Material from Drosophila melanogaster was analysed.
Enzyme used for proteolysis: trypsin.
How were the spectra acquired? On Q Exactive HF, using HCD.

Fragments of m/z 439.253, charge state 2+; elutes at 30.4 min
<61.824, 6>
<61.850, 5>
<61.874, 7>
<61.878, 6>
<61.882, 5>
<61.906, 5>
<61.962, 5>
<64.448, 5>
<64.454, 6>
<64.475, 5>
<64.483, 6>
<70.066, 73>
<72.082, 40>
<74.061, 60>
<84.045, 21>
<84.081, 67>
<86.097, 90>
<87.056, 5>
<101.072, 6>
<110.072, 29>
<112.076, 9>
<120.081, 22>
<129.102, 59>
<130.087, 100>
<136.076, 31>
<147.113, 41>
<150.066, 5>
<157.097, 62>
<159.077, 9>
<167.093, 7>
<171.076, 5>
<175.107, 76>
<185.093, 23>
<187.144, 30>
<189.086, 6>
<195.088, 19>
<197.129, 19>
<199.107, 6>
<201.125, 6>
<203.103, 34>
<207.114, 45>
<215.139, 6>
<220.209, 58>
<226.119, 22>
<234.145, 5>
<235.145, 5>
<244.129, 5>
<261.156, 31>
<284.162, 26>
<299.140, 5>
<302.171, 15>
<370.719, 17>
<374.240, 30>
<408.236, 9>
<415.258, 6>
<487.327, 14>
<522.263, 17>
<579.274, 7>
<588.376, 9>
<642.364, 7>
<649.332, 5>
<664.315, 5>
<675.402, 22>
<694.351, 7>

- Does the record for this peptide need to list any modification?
  No modification to report.

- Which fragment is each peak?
  147.113 y1 +K, 261.156 y2 +N, 374.240 y3 +L, 487.327 y4 +I, 588.376 y5 +T, 675.402 y6 +S, 203.103 b2 +TT, 129.102 y1-H2O, 130.087 y1-NH3, 244.129 y2-NH3, 185.093 b2-H2O, 74.061 a1, 175.107 a2, 284.162 internal STI-H2O, 302.171 internal STI, 415.258 internal STIL, 84.081 Imm-K-NH3, 86.097 Imm-L/I, 87.056 Imm-N

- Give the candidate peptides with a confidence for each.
  TTSTILNK
P(correct): 0.99
Close rivals: none

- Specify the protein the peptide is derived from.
  Uncharacterized protein, isoform A (anon-EST:fe2A9, Q59DP4), residues 508 to 515; it is shared, with other genes numbering 3.

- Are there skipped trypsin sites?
  Missed cleavages: none.